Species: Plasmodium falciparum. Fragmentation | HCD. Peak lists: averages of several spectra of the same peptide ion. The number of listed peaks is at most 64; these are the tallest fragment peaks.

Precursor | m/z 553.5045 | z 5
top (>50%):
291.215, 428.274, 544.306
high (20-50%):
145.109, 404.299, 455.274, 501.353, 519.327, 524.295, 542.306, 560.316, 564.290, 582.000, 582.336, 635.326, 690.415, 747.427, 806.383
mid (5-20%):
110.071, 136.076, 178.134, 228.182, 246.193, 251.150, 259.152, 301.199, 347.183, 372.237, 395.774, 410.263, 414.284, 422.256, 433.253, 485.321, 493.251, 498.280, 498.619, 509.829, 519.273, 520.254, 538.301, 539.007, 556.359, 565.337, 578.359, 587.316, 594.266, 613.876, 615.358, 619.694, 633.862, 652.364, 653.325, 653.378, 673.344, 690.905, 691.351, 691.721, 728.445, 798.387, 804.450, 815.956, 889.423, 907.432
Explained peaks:
m/z 291.215: y1
m/z 428.274: y2
m/z 565.337: y3
m/z 652.364: y4
m/z 519.327: y6(2+)
m/z 633.862: y8(2+)
m/z 747.427: y10(2+)
m/z 498.619: y10(3+)
m/z 815.956: y11(2+)
m/z 544.306: y11(3+)
m/z 582.000: y12(3+)
m/z 619.694: y13(3+)
m/z 653.378: y14(3+)
m/z 691.721: y15(3+)
m/z 259.152: b1
m/z 372.237: b2
m/z 560.316: b4
m/z 691.351: b5
m/z 806.383: b6
m/z 907.432: b7
m/z 410.263: y2-18
m/z 455.274: b3-18
m/z 542.306: b4-18
m/z 673.344: b5-18
m/z 889.423: b7-18
m/z 251.150: int(LH)
m/z 615.358: int(LNDK(+144.10))
m/z 110.071: imm(H)
m/z 145.109: cleaved tag
m/z 582.336: y12(3+) 13C
Peptide call: (+144.10)-NLTSMDTILHNLNDK(+144.10)LSHHK(+144.10)
Confidence: 99%
PTMs: an iTRAQ 4-plex tag on the N-terminus, an iTRAQ 4-plex tag on K15 and an iTRAQ 4-plex tag on K20 | Residues whose order the peaks leave open: T3-S4, N11-L12, N13-D14, K15-L16